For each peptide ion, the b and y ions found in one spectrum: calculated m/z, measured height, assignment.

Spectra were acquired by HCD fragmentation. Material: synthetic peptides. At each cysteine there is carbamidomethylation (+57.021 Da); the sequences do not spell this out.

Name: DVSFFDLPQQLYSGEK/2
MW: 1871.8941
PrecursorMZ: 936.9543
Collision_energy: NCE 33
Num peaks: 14
147.113 34 y1
215.103 45 b2
302.135 38 b3
333.177 7 y3
420.209 28 y4
525.267 16 y9++
583.272 36 y5
696.356 21 y6
711.298 11 b6
824.415 18 y7
1049.526 100 y9
1162.610 21 y10
1277.637 20 y11
1424.706 10 y12

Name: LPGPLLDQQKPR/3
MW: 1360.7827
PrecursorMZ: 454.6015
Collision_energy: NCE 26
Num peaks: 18
175.119 9 y1
211.144 17 b2
268.166 6 b3
272.172 11 y2
328.696 5 y5++
365.218 2 b4
386.209 4 y6++
400.267 7 y3
442.751 9 y7++
478.302 4 b5
499.293 7 y8++
547.819 34 y9++
576.330 100 y10++
624.857 78 y11++
656.384 3 y5
706.413 4 b7
771.411 6 y6
884.495 4 y7

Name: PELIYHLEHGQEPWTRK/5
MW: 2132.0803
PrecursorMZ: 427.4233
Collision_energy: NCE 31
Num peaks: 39
147.113 11 y1
227.103 54 b2
295.674 2 y4++
303.214 13 y2
340.187 63 b3
344.200 58 y5++
377.200 19 b6++
378.198 15 b9+++
380.197 21 y9+++
397.205 2 b10+++
404.262 100 y3
433.742 3 b7++
439.891 20 b11+++
453.271 21 b4
460.905 8 y11+++
472.751 2 y7++
482.905 23 b12+++
498.263 15 b8++
501.262 28 y8++
506.592 40 y12+++
515.256 7 b13+++
560.946 30 y13+++
566.793 8 b9++
569.791 20 y9++
590.341 49 y4
595.304 8 b10++
598.641 13 y14+++
616.334 8 b5
634.313 7 y10++
659.333 11 b11++
687.394 75 y5
690.855 17 y11++
723.854 7 b12++
753.393 8 b6
759.384 15 y12++
816.436 16 y6
865.420 4 b14++
995.520 2 b8
1001.516 9 y8

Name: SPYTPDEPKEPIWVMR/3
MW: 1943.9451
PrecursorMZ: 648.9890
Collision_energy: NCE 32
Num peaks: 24
175.119 16 y1
185.092 42 b2
306.159 5 y2
348.155 18 b3
401.226 18 y6++
405.228 11 y3
449.203 16 b4
578.321 24 y9++
591.307 30 y4
642.842 6 y10++
700.356 8 y11++
704.391 7 y5
748.882 100 y12++
799.406 46 y13++
801.444 98 y6
880.937 24 y14++
929.464 4 y15++
930.487 23 y7
1058.582 6 y8
1144.516 3 b10
1155.634 34 y9
1284.677 3 y10
1399.704 3 y11
1496.757 3 y12

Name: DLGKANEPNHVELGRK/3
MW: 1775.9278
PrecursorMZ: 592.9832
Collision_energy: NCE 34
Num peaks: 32
147.113 16 y1
229.118 43 b2
286.140 8 b3
303.214 3 y2
351.219 3 y6++
360.235 21 y3
364.682 1 b7++
413.209 1 b8++
414.235 6 b4
419.748 47 y7++
473.319 39 y4
476.770 8 y8++
485.272 15 b5
525.296 73 y9++
538.760 32 b10++
588.294 11 b11++
589.817 8 y10++
599.315 6 b6
602.362 100 y5
646.839 27 y11++
652.815 6 b12++
682.357 84 y12++
701.430 56 y6
728.357 17 b7
746.405 12 y13++
774.916 51 y14++
838.489 14 y7
939.453 15 b9
952.532 5 y8
1049.585 20 y9
1076.512 2 b10
1178.628 2 y10

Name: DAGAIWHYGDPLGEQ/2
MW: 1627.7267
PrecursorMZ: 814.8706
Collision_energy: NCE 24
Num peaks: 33
147.076 67 y1
187.071 32 b2
244.093 27 b3
276.119 13 y2
315.130 83 b4
333.140 34 y3
428.214 28 b5
446.225 4 y4
543.277 64 y5
543.736 3 b10++
592.262 18 b11++
601.267 1 y10++
614.293 10 b6
648.804 17 b12++
657.809 5 y11++
658.304 7 y6
677.315 26 b13++
715.326 4 y7
721.839 5 y13++
741.836 56 b14++
751.352 14 b7
878.389 6 y8
914.416 13 b8
971.437 15 b9
1015.448 13 y9
1086.464 100 b10
1183.517 13 b11
1201.527 38 y10
1296.601 100 b12
1314.611 19 y11
1353.622 35 b13
1442.670 2 y13
1482.665 53 b14

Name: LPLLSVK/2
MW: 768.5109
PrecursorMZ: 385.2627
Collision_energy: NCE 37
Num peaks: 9
147.113 100 y1
211.144 64 b2
246.181 24 y2
324.228 18 b3
328.721 11 y6++
333.213 35 y3
446.297 40 y4
559.381 33 y5
656.434 9 y6

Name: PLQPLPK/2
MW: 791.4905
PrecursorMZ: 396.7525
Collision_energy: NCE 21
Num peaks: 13
147.113 13 y1
211.144 80 b2
244.166 96 y2
291.684 3 y5++
339.203 98 b3
348.226 5 y6++
357.250 4 y3
436.255 11 b4
454.302 100 y4
549.340 42 b5
582.361 96 y5
646.392 6 b6
695.445 83 y6

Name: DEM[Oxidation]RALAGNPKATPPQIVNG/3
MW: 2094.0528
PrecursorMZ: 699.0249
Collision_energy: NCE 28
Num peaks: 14
190.082 14 y2
289.151 7 y3
402.235 3 y4
618.341 3 y12++
686.338 43 b13++
724.399 4 y7
732.334 5 b6
734.864 8 b14++
783.391 4 b15++
803.372 4 b7
847.420 100 b16++
903.962 48 b17++
953.496 15 b18++
974.436 15 b9

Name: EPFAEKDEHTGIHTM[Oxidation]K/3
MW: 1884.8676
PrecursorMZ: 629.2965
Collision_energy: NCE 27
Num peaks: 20
147.113 47 y1
227.103 18 b2
294.148 19 y2
395.196 35 y3
402.208 25 y7++
532.255 29 y4
535.258 100 y9++
542.241 10 b9++
574.251 11 b5
592.765 17 b10++
592.772 17 y10++
621.275 29 b11++
645.339 11 y5
656.819 48 y11++
702.360 67 y6
721.341 43 y12++
756.859 58 y13++
803.408 51 y7
817.373 19 b7
830.393 53 y14++

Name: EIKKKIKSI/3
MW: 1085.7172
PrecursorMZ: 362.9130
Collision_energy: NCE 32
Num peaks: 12
132.102 30 y1
219.134 14 y2
294.708 3 y5++
347.229 30 y3
358.755 5 y6++
422.803 24 y7++
434.803 19 b7++
460.313 20 y4
478.319 100 b8++
588.408 15 y5
716.503 11 y6
740.503 3 b6

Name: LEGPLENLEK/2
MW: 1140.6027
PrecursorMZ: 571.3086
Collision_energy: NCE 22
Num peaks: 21
147.113 5 y1
243.134 72 b2
276.155 3 y2
300.155 11 b3
373.208 1 y6++
389.239 1 y3
397.208 1 b4
421.735 8 y7++
450.245 56 y8++
503.282 6 y4
510.292 2 b5
514.767 11 y9++
632.325 7 y5
639.335 2 b6
745.409 3 y6
753.378 1 b7
842.462 14 y7
866.462 1 b8
899.483 100 y8
995.504 2 b9
1028.526 12 y9